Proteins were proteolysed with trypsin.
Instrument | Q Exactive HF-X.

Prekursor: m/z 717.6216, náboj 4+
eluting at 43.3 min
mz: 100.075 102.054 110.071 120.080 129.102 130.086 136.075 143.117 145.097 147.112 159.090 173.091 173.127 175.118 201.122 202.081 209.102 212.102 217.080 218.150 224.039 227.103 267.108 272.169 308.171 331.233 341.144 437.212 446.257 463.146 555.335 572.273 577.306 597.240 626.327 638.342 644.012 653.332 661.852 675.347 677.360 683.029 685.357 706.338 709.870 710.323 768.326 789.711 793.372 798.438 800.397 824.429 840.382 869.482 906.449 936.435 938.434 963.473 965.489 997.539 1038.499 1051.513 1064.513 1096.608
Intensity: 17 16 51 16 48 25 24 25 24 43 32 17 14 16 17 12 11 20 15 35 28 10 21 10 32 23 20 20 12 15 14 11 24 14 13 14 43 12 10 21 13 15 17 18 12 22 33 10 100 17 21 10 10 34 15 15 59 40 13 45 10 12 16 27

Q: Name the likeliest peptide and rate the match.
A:
1. VAHEC[Carbamidomethyl]ILDIRPLKEETGISEMDIAK, 99%

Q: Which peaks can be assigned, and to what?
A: 102.054 is imm. E, 110.071 is imm. H, 129.102 is y1-H2O+, 130.086 is y1-NH3+, 143.117 is a2+, 147.112 is y1+, 201.122 is y2-NH3+, 209.102 is internal AH, 217.080 is internal SE, 218.150 is y2+, 267.108 is internal HE, 308.171 is b3+, 331.233 is y3+, 437.212 is b4+, 446.257 is y4+, 463.146 is internal SEMD, 577.306 is y5+, 597.240 is b5+, 644.012 is y17+++, 706.338 is y6+, 710.323 is b6+, 793.372 is y7+, 906.449 is y8+, 938.434 is b8+, 963.473 is y9+, 1051.513 is b9+, 1064.513 is y10+

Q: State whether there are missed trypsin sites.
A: Yes, 1: after K13.